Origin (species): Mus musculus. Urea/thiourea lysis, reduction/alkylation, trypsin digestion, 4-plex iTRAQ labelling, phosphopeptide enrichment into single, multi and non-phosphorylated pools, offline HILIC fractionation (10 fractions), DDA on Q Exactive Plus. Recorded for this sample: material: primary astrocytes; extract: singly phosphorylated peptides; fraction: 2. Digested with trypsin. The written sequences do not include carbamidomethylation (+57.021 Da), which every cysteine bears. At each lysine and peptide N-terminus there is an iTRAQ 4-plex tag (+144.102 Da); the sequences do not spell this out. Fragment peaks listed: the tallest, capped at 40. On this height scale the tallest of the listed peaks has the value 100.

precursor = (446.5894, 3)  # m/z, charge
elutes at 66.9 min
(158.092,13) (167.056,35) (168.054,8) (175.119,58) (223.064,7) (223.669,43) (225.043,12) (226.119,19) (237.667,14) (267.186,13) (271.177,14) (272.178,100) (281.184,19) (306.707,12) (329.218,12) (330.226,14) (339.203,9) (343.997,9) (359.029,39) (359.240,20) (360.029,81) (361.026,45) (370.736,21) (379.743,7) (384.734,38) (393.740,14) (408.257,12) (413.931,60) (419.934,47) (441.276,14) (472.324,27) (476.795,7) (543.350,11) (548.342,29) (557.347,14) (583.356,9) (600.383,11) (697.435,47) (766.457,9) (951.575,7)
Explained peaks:
175.119: y1 +R
359.240: y3 +AL
472.324: y4 +L
600.383: y5 +Q
697.435: y6 +P
237.667: b2++ +GK
158.092: y1-NH3
271.177: y2-NH3
583.356: y5-NH3
766.457: y7-H3PO4
543.350: b3-H3PO4
272.178: b3-H3PO4++
384.734: b5-H3PO4++
441.276: b6-H3PO4++
476.795: b7-H3PO4++
413.931: precursor-H3PO4+++
226.119: internal PQ
339.203: internal PQL
What it could be:
- GKS[+79.9663]PQLALR	0.99
Molecular formula: C50[13C]6H101N16[15N]2O17P
Theoretical neutral mass: 1336.7472 Da
Share of listed intensity explained: 49%
Bond coverage: 6 of 8
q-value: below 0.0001
Protein match: UBX domain-containing protein 6 (Ubxn6, Q99PL6)
Position in protein: 34-42
Species: Mus musculus
Observed mass: 1336.746 Da
Residues whose order the peaks leave open: G1-K2, A7-L8